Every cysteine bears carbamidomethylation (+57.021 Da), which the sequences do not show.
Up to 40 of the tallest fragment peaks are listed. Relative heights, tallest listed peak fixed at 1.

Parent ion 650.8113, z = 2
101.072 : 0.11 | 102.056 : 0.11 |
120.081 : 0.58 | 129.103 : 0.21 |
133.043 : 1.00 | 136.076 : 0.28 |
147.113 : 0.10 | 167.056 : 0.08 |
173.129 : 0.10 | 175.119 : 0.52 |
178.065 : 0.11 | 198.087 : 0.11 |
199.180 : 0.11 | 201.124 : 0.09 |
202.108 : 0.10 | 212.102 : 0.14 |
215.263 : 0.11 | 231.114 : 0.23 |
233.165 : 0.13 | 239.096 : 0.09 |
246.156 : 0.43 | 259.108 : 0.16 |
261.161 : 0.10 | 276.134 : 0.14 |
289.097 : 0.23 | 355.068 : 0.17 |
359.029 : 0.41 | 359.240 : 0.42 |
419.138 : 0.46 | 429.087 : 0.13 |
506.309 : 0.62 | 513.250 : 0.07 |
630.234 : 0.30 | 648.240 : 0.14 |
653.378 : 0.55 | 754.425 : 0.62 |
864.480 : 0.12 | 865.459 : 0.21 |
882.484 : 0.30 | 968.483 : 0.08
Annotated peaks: 133.043 -> imm. C(cam), 754.425 -> y6, 506.309 -> y4, 120.081 -> imm. F, 653.378 -> y5, 175.119 -> y1, 419.138 -> b3, 246.156 -> y2, 359.240 -> y3, 630.234 -> b5-H2O, 882.484 -> y7, 231.114 -> a2, 289.097 -> internal-CQ, 865.459 -> y7-NH3, 259.108 -> b2, 648.240 -> b5, 233.165 -> internal-FL-CO, 864.480 -> y7-H2O, 101.072 -> imm. Q, 261.161 -> internal-FL, 513.250 -> y8-NH3++
Match: (pyro)-QFCQTFFLAR - very high
Molecular formula: C61H85N15O15S | Calculated monoisotopic mass: 1299.6070 Da | Precursor mass error: +0.8 ppm | Intensity explained: 73% | Cleavages seen: 8 of 9 | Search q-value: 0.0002 | Protein match: Uncharacterized protein (Esi_0134_0019, D7FJI2) | Residues: 109-118 | Observed mass: 1299.608 Da

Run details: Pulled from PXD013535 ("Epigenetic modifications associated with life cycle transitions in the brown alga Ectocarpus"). This one is from Ectocarpus siliculosus. Sample details: strain: Ec32; material: histones from isolated nuclei; extract: acid-extracted histones, SDS-PAGE gel band, protease digest. Enzyme: trypsin. Spectra from Q Exactive HF-X, fragmentation method HCD.